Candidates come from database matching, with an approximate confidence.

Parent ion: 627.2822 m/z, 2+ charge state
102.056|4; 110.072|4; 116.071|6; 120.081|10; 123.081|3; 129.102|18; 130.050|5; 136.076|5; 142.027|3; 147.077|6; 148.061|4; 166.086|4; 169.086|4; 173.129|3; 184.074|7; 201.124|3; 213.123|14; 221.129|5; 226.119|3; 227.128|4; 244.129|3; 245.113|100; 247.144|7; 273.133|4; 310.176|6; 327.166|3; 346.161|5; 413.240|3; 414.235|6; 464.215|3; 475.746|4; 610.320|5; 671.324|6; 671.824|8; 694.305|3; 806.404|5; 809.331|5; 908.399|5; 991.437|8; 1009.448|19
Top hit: KDYTGEDVTPE (99%)
Elemental formula: C53H80N12O23
Calculated mass: 1252.5459 Da
Precursor error: +3.1 ppm
Intensity explained: 54%
Bond coverage: 6 of 10
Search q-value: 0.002
Protein: Legumain (Lgmn, O89017)
Residues: 103-113
Organism: Mus musculus
Measured neutral mass: 1252.550 Da
Order not fixed by the main ion series: K1-D2, Y3-E6
Annotated peaks: 102.056: imm(E) | 130.050: y1-H2O | 136.076: imm(Y) | 148.061: y1 | 173.129: VT-CO internal | 201.124: VT internal | 226.119: b2-H2O | 244.129: b2 | 245.113: y2 | 346.161: y3 | 694.305: b6 | 809.331: b7 | 908.399: b8 | 991.437: b9-H2O | 1009.448: b9

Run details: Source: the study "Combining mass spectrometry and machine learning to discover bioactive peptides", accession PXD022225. The sample material stems from Mus musculus. Experimental condition: material: brain; strain: C57BL/KS; genotype: Lepr db/+; health: lean control; time: age 15 weeks. Undigested sample; no protease applied. The experiment used HCD for fragmentation.